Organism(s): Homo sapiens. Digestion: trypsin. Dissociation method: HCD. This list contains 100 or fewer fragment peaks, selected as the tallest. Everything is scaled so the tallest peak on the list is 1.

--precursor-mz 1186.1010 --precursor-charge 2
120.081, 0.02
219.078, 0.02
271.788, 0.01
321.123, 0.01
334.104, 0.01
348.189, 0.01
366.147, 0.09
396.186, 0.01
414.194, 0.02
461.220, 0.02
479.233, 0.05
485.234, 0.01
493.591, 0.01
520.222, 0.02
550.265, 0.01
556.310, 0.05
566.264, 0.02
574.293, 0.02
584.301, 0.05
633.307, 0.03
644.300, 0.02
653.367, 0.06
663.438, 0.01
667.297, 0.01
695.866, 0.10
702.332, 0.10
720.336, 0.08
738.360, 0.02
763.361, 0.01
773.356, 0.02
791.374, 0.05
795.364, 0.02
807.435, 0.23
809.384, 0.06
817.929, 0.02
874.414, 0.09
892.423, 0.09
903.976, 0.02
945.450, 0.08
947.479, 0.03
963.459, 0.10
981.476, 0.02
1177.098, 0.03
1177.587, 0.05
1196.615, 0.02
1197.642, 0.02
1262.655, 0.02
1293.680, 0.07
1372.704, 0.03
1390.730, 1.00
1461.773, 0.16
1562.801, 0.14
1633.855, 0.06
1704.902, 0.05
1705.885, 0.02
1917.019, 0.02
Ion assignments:
556.31 y5
653.37 y6 +P
807.44 y8 +PG
1196.62 y12
1293.68 y13 +P
1390.73 y14 +P
695.87 y14^2+
1461.77 y15 +A
1562.80 y16 +T
1633.86 y17 +A
1704.90 y18 +A
219.08 b2 +SM
366.15 b3 +F
479.23 b4 +L
566.26 b5 +S
738.36 b7 +TA
809.38 b8 +A
981.48 b10 +TA
1372.70 y14-H2O
461.22 b4-H2O
720.34 b7-H2O
791.37 b8-H2O
892.42 b9-H2O
963.46 b10-H2O
1177.10 precursor-H2O^2+
1177.59 precursor-NH3^2+
584.30 int(PPSSSK)
120.08 imm(F)
Call: SMFLSTAATAPPSSSKPGPPPQSK
Estimated probability: 0.99
Not ruled out: -
Molecular formula: C104H167N27O34S | Calculated mass: 2370.1889 Da | Matched intensity: 80% | From protein: Serine/threonine-protein kinase PAK 6 (PAK6, Q9NQU5) | Position in protein: 263-286 | Species: Homo sapiens | Observed mass: 2370.187 Da